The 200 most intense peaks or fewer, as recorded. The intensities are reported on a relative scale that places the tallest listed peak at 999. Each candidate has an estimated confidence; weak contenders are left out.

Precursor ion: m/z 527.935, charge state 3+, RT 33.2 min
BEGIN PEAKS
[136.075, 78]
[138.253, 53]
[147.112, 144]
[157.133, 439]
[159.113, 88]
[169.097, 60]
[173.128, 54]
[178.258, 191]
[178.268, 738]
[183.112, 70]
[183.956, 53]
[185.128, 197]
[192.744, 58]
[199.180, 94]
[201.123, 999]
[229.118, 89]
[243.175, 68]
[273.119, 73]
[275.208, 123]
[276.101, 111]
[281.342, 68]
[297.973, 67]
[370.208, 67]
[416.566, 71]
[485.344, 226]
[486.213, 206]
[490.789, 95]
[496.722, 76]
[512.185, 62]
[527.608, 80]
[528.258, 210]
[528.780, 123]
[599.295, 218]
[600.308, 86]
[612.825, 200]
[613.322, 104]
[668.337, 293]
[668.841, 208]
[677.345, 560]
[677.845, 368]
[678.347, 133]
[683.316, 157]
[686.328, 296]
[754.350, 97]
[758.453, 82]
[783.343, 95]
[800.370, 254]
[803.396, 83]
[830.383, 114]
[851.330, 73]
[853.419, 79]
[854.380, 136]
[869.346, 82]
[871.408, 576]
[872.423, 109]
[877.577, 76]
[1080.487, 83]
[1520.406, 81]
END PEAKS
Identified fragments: 147.11 is y1 +K, 275.21 is y2 +K, 485.34 is y4 +PI, 243.18 is y4^2, 490.79 is y8^2, 612.83 is y10^2 +ED, 677.35 is y11^2 +E, 229.12 is b2 +DL, 668.34 is y11-18^2, 201.12 is a2, 613.32 is y10^2 iso1, 668.84 is y11-18^2 iso1, 677.85 is y11^2 iso1, 678.35 is y11^2 iso2
Potential peptides:
#1 DLEEDHAC[Propionamide]IPIKK, 70%
Measured neutral mass: 1580.783 Da

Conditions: Sample conditions: organism: Papio (baboon). Proteolysis was carried out with trypsin. Which instrument and fragmentation? Orbitrap Fusion Lumos and HCD.